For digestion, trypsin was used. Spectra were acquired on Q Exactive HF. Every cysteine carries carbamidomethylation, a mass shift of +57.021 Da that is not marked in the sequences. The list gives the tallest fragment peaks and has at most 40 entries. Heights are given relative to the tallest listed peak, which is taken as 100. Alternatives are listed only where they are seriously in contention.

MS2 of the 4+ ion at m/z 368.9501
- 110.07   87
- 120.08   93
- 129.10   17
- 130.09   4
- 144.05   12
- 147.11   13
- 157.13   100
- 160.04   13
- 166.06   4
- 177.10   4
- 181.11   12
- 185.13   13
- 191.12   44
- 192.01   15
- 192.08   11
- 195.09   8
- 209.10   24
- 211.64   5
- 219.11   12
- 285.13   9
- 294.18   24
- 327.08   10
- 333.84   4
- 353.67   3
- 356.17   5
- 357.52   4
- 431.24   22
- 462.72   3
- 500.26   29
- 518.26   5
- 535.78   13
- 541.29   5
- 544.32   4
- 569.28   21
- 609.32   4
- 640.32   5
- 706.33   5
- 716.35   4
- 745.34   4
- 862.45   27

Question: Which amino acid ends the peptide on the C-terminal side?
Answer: K, that is, lysine.

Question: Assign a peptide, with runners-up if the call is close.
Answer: ALAFAHGFNIHFK, probability 99%

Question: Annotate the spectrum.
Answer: 110.07 is imm(H) | 120.08 is imm(F) | 129.10 is y1-H2O | 130.09 is y1-NH3 | 147.11 is y1 | 157.13 is a2 | 181.11 is internal AH-CO | 185.13 is b2 | 191.12 is internal AF-CO | 195.09 is internal HG | 209.10 is internal AH | 219.11 is internal AF | 285.13 is internal HF | 294.18 is y2 | 333.84 is y8+++ | 356.17 is internal FAH | 357.52 is y9+++ | 431.24 is y3 | 500.26 is y8++ | 535.78 is y9++ | 544.32 is y4 | 609.32 is y10++ | 862.45 is y7

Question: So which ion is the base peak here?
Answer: Ion: a2. m/z: 157.13. Corresponds to the first 2 residues (AL), charge 1+, minus CO.

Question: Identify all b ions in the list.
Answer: b2.

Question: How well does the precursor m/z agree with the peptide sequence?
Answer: Theoretical m/z 368.9504; mass error -0.8 ppm.

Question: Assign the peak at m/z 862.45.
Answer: The ion observed at m/z 862.45 is y7. It represents the last 7 residues (GFNIHFK), charge 1+.